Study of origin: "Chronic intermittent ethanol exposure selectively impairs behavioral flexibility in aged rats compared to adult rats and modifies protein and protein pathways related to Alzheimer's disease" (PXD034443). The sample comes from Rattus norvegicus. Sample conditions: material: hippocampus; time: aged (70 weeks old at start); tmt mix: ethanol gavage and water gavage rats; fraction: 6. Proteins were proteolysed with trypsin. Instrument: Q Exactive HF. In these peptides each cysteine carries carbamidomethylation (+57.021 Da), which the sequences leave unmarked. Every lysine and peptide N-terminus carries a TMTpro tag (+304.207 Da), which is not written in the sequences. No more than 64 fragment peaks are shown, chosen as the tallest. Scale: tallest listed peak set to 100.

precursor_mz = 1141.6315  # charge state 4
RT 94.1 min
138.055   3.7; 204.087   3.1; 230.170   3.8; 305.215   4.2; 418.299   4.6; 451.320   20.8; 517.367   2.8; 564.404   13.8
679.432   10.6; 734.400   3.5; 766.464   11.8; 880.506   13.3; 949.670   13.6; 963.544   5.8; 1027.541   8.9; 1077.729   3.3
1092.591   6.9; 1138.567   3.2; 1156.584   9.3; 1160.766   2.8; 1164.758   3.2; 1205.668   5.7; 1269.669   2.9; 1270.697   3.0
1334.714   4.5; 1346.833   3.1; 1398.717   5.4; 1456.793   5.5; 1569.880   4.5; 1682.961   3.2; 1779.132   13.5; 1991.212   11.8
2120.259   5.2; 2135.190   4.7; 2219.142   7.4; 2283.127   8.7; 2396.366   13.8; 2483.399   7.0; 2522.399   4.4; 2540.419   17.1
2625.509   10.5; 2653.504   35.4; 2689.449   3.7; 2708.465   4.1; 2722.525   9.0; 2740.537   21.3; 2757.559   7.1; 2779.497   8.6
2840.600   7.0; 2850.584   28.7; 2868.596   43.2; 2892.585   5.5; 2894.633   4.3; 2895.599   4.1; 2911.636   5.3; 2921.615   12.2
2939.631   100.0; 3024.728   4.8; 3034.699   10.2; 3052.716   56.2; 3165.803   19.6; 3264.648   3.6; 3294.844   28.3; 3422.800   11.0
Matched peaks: {"305.215": "intact tag", "418.299": "b1", "451.320": "y1", "517.367": "b2", "564.404": "y2", "679.432": "y3", "766.464": "y4", "880.506": "y5", "949.670": "b3", "963.544": "y6-CH4SO", "1027.541": "y6", "1092.591": "y7-CH4SO", "1138.567": "y7-H2O", "1156.584": "y7", "1160.766": "b5", "1205.668": "y8-CH4SO", "1269.669": "y8", "1334.714": "y9-CH4SO", "1346.833": "b7", "1398.717": "y9", "1779.132": "b8", "1991.212": "b10", "2120.259": "b11", "2396.366": "b13", "2483.399": "b14", "2522.399": "b15-H2O", "2540.419": "b15", "2625.509": "a16", "2653.504": "b16", "2722.525": "b17-H2O", "2740.537": "b17", "2840.600": "a18", "2850.584": "b18-H2O", "2868.596": "b18", "2911.636": "a19", "2921.615": "b19-H2O", "2939.631": "b19", "3024.728": "a20", "3034.699": "b20-H2O", "3052.716": "b20", "3165.803": "b21", "3294.844": "b22"}
Shortlist:
  IVKPNGEKPDEFESGISQALLELEM[Oxidation]NSDLK, probability 99%
Modified residues: oxidation on M25
Elemental formula: C177[13C]28H336N40[15N]8O64S
Calculated mass: 4562.4936 Da
Precursor error: +0.7 ppm
Bonds covered: 25 of 29
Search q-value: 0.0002